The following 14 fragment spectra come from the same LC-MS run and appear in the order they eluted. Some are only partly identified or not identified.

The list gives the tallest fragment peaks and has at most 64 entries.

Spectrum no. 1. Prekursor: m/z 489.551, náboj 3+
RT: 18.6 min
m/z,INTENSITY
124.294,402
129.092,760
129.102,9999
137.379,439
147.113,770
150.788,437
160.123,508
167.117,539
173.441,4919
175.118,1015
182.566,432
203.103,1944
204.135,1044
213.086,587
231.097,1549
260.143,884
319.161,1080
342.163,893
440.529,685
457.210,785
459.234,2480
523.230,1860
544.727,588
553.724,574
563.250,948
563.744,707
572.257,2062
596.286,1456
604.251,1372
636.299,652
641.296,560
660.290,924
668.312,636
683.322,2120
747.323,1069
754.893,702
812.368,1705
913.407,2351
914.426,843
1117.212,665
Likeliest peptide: MKTETESHSNM(ox)R, 0.99
Assignments: {"y1": 175.118, "y4": 523.230, "y5": 660.290, "y6": 747.323, "y9²⁺": 553.724, "y10²⁺": 604.251, "y11²⁺": 668.312, "b2": 260.143, "y4-CH4SO": 459.234, "y5-CH4SO": 596.286, "y6-CH4SO": 683.322, "y7-CH4SO": 812.368, "y8-CH4SO": 913.407, "y9-H2O²⁺": 544.727, "y10-CH4SO²⁺": 572.257, "y11-CH4SO²⁺": 636.299}

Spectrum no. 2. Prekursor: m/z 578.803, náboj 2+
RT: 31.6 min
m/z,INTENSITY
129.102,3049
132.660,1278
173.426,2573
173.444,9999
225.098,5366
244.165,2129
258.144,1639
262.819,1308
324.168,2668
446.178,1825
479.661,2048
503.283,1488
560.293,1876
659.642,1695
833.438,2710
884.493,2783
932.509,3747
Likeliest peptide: SHVSSGVQVEK, 0.90
Assignments: {"y4": 503.283, "y8": 833.438, "y9": 932.509, "b2": 225.098, "b3": 324.168, "y1-H2O": 129.102, "y2-H2O": 258.144}

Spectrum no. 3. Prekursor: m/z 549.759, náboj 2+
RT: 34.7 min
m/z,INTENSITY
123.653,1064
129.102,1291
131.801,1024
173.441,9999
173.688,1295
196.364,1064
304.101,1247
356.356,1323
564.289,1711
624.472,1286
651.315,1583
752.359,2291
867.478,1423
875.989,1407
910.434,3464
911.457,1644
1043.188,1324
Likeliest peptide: TSSATSGLSC(cam)K, 0.90
Assignments: {"y5": 564.289, "y6": 651.315, "y7": 752.359, "y9": 910.434, "y1-H2O": 129.102}

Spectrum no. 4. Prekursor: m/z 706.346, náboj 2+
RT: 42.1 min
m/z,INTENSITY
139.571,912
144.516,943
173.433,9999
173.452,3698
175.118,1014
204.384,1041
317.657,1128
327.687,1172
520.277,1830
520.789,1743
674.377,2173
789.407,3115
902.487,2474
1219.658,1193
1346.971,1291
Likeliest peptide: DQEHLDKEIER, 0.99
Assignments: {"y1": 175.118, "y5": 674.377, "y6": 789.407, "y7": 902.487, "y8²⁺": 520.277}

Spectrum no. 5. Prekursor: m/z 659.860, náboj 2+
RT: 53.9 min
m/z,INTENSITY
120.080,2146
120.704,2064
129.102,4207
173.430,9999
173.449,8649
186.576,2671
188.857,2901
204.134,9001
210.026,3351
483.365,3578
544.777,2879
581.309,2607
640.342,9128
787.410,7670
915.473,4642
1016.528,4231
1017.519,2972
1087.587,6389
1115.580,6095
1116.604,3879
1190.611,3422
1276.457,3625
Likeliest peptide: RPSEAVFQTVGK, 0.90
Assignments: {"y2": 204.134, "b6": 640.342, "b7": 787.410, "b8": 915.473, "b9": 1016.528, "b10": 1115.580, "y1-H2O": 129.102, "a10": 1087.587, "imm F": 120.080}

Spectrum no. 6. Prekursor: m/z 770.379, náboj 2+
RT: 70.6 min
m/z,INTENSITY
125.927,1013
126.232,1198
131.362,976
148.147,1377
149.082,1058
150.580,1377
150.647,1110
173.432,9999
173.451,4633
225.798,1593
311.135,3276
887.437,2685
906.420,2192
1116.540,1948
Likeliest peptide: (pyro)-QQALSAAGTQGPANSR, 0.60
Assignments: {"y9": 887.437, "y12": 1116.540, "b3": 311.135}

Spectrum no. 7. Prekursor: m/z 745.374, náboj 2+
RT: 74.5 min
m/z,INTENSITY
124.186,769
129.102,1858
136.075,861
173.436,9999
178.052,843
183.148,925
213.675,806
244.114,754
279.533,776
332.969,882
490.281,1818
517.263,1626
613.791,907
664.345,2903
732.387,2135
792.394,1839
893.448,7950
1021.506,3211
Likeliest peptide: NSGPLQTQSSPFAR, 0.90
Assignments: {"y4": 490.281, "y6": 664.345, "y7": 792.394, "y8": 893.448, "y9": 1021.506}

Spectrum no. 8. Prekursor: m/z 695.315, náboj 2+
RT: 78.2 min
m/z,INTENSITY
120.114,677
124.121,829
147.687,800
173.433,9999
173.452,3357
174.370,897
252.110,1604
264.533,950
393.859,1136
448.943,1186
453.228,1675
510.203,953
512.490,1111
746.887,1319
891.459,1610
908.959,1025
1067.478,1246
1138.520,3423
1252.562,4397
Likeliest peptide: HNAEELQDFMR, 0.90
Assignments: {"y3": 453.228, "y8": 1067.478, "y9": 1138.520, "y10": 1252.562, "b2": 252.110}

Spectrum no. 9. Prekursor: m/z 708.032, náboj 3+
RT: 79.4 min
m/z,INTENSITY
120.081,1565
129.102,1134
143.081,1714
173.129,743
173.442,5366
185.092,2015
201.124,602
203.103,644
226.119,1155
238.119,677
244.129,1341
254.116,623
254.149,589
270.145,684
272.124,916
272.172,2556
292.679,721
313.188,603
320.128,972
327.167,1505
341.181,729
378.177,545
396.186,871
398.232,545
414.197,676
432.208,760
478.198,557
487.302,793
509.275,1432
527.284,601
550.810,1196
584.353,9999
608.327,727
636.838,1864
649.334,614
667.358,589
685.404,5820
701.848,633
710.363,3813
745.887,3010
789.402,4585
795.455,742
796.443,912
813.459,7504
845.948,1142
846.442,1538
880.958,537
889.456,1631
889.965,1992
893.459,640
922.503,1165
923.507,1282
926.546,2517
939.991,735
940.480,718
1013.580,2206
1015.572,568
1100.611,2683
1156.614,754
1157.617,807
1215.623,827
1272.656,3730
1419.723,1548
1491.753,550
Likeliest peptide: AATTSLSAFGDSSIQTPSKPR, 0.99
Assignments: {"y2": 272.172, "y4": 487.302, "y5": 584.353, "y5²⁺": 292.679, "y6": 685.404, "y7": 813.459, "y8": 926.546, "y9": 1013.580, "y10": 1100.611, "y10²⁺": 550.810, "y11": 1215.623, "y11²⁺": 608.327, "y12": 1272.656, "y12²⁺": 636.838, "y13": 1419.723, "y13²⁺": 710.363, "y14²⁺": 745.887, "y15²⁺": 789.402, "y16²⁺": 845.948, "y17²⁺": 889.456, "y18²⁺": 939.991, "b2": 143.081, "b3": 244.129, "b5": 432.208, "y7-H2O": 795.455, "y7-NH3": 796.443, "y7-H2O²⁺": 398.232, "y13-NH3²⁺": 701.848, "y17-NH3²⁺": 880.958, "b3-H2O": 226.119, "b4-H2O": 327.167, "b5-H2O": 414.197, "b6-H2O": 527.284, "int. SL-CO": 173.129, "int. PS": 185.092, "int. SL": 201.124, "int. TT": 203.103, "int. PSK": 313.188, "int. FGD": 320.128, "imm F": 120.081, "y16²⁺+i": 846.442}

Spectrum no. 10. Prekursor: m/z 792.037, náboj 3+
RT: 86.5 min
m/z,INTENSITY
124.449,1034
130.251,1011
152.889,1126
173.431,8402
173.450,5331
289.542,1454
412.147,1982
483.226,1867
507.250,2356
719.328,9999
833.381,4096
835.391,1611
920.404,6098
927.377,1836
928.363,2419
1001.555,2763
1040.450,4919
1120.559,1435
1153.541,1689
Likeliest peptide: ATTSHPC(cam)GDLLTSLSNPDSSTGR, 0.90
Assignments: {"y5": 507.250, "y7": 719.328, "y8": 833.381, "y9": 920.404, "b9": 927.377, "b10": 1040.450, "b11": 1153.541}

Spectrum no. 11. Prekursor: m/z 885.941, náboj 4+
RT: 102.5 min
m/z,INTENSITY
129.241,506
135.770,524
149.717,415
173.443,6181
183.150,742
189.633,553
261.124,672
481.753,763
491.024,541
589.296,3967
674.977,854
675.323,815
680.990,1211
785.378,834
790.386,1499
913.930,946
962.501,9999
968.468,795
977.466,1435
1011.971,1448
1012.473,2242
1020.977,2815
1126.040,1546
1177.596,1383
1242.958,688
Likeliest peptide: DGAPHLQAPPRPSEDAEGQSPLLSQPYIPSTER, 0.60
Assignments: {"y5": 589.296, "y8": 962.501, "y8²⁺": 481.753, "y10": 1177.596, "b8": 790.386, "b19²⁺": 977.466, "b20²⁺": 1020.977, "b20³⁺": 680.990, "b22²⁺": 1126.040, "b19-H2O²⁺": 968.468, "b20-H2O²⁺": 1011.971, "b20-NH3²⁺": 1012.473, "int. PY": 261.124}

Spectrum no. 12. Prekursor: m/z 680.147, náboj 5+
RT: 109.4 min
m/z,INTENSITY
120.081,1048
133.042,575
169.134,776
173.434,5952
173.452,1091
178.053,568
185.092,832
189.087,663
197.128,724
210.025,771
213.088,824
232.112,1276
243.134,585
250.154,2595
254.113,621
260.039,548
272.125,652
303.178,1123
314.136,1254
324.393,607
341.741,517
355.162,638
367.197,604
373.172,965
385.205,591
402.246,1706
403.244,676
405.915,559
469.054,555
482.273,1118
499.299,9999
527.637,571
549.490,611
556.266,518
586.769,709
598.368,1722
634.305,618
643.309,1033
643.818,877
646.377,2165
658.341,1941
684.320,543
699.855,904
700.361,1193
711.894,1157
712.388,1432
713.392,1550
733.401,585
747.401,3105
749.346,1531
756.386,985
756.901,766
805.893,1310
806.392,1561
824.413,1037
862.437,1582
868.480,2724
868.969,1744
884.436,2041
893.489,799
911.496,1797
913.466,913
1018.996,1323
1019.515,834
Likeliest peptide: TSTTLC(cam)VPDPVFNSEHHHSLLLPTDVPVQR, 0.60
Assignments: {"y2": 303.178, "y3": 402.246, "y4": 499.299, "y4²⁺": 250.154, "y5": 598.368, "y6": 713.392, "y8": 911.496, "b2": 189.087, "y4-NH3": 482.273, "y8-H2O": 893.489, "b3-H2O": 272.125, "b4-H2O": 373.172, "int. PTD": 314.136, "imm F": 120.081, "imm C(cam)": 133.042}

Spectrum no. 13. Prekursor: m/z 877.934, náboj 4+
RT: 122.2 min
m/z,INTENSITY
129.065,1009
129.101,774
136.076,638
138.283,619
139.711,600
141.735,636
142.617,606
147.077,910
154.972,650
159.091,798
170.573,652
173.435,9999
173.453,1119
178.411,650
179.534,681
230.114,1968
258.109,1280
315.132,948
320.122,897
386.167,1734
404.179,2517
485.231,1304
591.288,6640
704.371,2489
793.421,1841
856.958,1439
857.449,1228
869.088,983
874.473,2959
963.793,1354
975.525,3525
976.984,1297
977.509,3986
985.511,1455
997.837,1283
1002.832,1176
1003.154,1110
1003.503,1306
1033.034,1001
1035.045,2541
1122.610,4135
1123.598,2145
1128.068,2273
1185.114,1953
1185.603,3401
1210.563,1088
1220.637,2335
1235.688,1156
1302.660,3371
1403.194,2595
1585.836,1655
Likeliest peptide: SSTGAVTTSNYANWVQEKPDHLFTGLIGGTSNR, 0.90
Assignments: {"y6": 591.288, "y7": 704.371, "y9": 874.473, "y10": 975.525, "y11": 1122.610, "y12": 1235.688, "y16²⁺": 856.958, "y18²⁺": 985.511, "y19²⁺": 1035.045, "y20²⁺": 1128.068, "y21²⁺": 1185.114, "y22²⁺": 1220.637, "y27³⁺": 1002.832, "b5": 404.179, "b26²⁺": 1403.194, "y9-NH3": 857.449, "y18-NH3²⁺": 976.984, "b3-H2O": 258.109, "b4-H2O": 315.132, "b5-H2O": 386.167, "b6-H2O": 485.231, "a2": 147.077, "int. GA": 129.065, "int. TGA": 230.114, "imm Y": 136.076, "imm W": 159.091}

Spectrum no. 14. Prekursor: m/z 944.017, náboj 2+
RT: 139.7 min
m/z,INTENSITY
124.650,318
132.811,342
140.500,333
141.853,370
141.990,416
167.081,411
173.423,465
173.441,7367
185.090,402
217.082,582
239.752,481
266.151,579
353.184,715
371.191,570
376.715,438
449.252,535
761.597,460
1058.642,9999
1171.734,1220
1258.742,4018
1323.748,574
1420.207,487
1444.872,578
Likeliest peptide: SEEPSVSLPFLQTALLR, 0.90
Assignments: {"y9": 1058.642, "y10": 1171.734, "y11": 1258.742, "y13": 1444.872, "b2": 217.082}

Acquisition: Sample source (organism): Mus musculus. Sample details: material: testis lysate; treatment: SLX/SLXL1 antibody immunoprecipitation. The digestion used trypsin. Fragmentation type: HCD.